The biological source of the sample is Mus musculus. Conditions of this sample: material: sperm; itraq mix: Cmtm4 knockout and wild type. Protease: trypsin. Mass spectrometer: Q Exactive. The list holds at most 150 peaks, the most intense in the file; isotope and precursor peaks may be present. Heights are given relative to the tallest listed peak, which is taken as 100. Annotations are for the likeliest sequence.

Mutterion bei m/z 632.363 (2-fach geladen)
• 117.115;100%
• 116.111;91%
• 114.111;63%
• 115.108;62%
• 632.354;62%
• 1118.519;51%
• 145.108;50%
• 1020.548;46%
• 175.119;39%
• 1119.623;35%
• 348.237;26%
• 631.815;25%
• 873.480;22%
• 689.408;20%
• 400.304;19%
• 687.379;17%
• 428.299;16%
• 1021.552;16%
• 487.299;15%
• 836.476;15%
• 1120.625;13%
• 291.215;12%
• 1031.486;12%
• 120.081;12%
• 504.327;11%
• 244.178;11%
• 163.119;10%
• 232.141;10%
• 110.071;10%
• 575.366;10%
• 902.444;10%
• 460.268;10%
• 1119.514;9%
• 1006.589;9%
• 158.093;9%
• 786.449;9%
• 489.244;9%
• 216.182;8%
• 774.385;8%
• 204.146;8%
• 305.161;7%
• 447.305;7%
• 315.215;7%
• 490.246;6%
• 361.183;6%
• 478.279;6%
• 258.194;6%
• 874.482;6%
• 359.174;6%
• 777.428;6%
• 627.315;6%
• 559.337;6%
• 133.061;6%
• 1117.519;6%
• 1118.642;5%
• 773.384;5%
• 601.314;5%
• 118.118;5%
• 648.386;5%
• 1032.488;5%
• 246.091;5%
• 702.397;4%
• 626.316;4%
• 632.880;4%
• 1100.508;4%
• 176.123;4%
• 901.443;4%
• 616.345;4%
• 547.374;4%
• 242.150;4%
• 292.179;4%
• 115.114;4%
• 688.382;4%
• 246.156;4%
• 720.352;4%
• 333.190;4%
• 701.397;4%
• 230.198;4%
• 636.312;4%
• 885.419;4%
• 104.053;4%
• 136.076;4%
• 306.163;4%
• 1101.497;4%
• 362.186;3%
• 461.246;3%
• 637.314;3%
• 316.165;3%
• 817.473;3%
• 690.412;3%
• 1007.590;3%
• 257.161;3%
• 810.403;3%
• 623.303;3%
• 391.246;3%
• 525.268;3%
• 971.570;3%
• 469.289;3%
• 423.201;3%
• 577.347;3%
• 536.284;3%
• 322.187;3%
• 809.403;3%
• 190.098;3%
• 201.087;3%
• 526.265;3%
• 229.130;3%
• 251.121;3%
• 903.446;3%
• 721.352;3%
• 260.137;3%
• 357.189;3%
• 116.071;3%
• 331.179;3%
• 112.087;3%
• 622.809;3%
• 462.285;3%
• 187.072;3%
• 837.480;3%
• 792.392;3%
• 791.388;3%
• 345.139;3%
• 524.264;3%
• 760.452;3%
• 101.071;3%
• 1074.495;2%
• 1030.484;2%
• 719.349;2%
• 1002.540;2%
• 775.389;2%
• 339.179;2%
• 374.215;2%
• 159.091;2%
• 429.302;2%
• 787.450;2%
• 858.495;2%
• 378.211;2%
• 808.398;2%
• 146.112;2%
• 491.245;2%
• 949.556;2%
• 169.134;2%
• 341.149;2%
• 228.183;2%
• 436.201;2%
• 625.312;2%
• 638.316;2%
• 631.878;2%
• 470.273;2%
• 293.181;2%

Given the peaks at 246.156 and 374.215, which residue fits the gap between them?
The spacing comes out at 128.059. That corresponds to glutamine (Q), residue mass 128.059.

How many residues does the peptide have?
Length: 10 residues.

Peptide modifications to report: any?
Yes, the peptide is modified: an iTRAQ 4-plex tag on the N-terminus.

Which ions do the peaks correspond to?
117.115 is reporter, 116.111 is reporter, 114.111 is reporter, 115.108 is reporter, 145.108 is intact tag, 1020.548 is y9+, 175.119 is y1+, 873.480 is y8+, 687.379 is y6+, 1021.552 is y9+ iso1, 487.299 is y4+, 120.081 is imm F, 244.178 is b1+, 460.268 is b3-H2O+, 158.093 is y1-NH3+, 786.449 is y7+, 216.182 is a1+, 478.279 is b3+, 874.482 is y8+ iso1, 777.428 is b6+, 559.337 is b4-H2O+, 118.118 is reporter iso1, 648.386 is b5+, 176.123 is y1+ iso1, 616.345 is y5+, 115.114 is reporter, 688.382 is y6+ iso1, 246.156 is y2+, 391.246 is b2+, 469.289 is y4-H2O+, 577.347 is b4+, 229.130 is y2-NH3+, 357.189 is y3-NH3+, 112.087 is imm R-NH3, 101.071 is imm Q, 1002.540 is y9-H2O+, 374.215 is y3+, 787.450 is y7+ iso1, 146.112 is intact tag iso1, 470.273 is y4-NH3+

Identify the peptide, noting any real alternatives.
(itraq4)-VFSVAELQAR, high